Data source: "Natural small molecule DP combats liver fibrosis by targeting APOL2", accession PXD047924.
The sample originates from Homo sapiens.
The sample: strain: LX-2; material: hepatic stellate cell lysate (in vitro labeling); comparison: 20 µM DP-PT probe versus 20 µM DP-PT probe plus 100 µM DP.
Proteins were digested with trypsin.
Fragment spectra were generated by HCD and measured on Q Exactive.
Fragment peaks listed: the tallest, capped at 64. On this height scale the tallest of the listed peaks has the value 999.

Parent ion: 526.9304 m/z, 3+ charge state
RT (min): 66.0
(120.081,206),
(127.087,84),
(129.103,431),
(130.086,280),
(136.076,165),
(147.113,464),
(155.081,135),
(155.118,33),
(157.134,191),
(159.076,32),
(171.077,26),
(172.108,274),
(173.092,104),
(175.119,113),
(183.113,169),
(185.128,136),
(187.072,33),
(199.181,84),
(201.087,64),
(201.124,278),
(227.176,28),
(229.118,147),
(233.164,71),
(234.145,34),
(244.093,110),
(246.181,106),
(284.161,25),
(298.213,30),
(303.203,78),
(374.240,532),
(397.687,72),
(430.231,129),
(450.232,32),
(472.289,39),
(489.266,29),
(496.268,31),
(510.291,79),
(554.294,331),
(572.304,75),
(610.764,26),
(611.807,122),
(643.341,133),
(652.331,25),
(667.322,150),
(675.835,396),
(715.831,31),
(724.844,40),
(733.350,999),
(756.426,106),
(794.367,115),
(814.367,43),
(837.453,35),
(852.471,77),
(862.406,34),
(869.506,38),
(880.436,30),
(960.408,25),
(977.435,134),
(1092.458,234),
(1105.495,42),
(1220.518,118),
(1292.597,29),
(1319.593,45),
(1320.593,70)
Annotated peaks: 147.113 y1; 246.181 y2; 303.203 y3; 374.240 y4; 489.266 y5; 652.331 y6; 880.436 y8; 554.294 y10 2+; 611.807 y11 2+; 675.835 y12 2+; 733.350 y13 2+; 229.118 b2; 814.367 b7; 129.103 y1-H2O; 130.086 y1-NH3; 667.322 y12-NH3 2+; 201.124 a2; 159.076 int DA-CO; 187.072 int DA; 244.093 int DQ; 136.076 Y immonium
Call: IDQDARDLYDAGVK
Certainty: very high, 99%
Formula: C67H107N19O25 | Monoisotopic mass: 1577.7686 Da | Matched intensity: 57% | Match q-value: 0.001 | Cleavage: one end was not made by the enzyme | Order not shown by the fragments: A5-R6